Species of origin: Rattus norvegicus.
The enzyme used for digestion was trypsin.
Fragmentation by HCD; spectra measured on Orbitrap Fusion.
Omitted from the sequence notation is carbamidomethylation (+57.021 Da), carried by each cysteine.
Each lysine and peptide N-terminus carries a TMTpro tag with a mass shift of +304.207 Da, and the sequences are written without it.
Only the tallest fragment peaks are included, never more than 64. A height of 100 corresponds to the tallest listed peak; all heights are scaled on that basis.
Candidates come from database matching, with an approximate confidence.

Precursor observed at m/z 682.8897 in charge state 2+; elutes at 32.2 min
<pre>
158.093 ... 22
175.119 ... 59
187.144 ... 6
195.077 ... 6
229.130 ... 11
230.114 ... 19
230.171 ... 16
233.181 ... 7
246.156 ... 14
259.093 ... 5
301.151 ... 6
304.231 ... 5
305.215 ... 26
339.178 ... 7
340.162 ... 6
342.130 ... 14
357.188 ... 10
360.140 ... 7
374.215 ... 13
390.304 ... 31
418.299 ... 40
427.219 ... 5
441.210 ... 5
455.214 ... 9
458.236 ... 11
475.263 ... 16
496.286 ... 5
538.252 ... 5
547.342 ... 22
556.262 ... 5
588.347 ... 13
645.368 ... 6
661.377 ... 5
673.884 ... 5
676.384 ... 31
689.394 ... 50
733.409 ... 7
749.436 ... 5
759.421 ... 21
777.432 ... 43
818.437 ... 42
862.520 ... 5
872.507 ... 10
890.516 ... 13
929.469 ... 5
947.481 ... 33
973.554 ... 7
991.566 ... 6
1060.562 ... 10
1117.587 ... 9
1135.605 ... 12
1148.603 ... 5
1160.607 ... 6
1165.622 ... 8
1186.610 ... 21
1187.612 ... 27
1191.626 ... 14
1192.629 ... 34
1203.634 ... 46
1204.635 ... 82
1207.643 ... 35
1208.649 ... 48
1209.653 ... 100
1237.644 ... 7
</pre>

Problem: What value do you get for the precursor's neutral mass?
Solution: Result 1363.765 Da; calc: (m/z − 1.00728) × 2.

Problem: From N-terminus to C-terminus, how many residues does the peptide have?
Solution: Residue count: 9.

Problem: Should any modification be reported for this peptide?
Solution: No, nothing to report.

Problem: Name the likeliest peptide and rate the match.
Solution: IEETITQAR 0.99

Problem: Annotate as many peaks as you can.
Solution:
158.093 y1-NH3
175.119 y1
229.130 y2-NH3
230.114 TQ internal
246.156 y2
259.093 EE internal
301.151 TQA internal
305.215 cleaved tag
342.130 EET-H2O internal
357.188 y3-NH3
360.140 EET internal
374.215 y3
390.304 a1
418.299 b1
458.236 y4-NH3
475.263 y4
547.342 b2
588.347 y5
673.884 precursor-H2O++
676.384 b3
689.394 y6
749.436 a4
759.421 b4-H2O
777.432 b4
818.437 y7
862.520 a5
872.507 b5-H2O
890.516 b5
929.469 y8-H2O
947.481 y8
973.554 b6-H2O
991.566 b6

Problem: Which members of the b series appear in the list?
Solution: b1, b2, b3, b4, b5 and b6.

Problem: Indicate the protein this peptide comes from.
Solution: Voltage-dependent calcium channel subunit alpha-2/delta-1 (Cacna2d1, P54290), residues 616 to 624.

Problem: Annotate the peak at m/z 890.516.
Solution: The peak at m/z 890.516 is assigned to b5, which represents the first 5 residues (IEETI), charge 1+.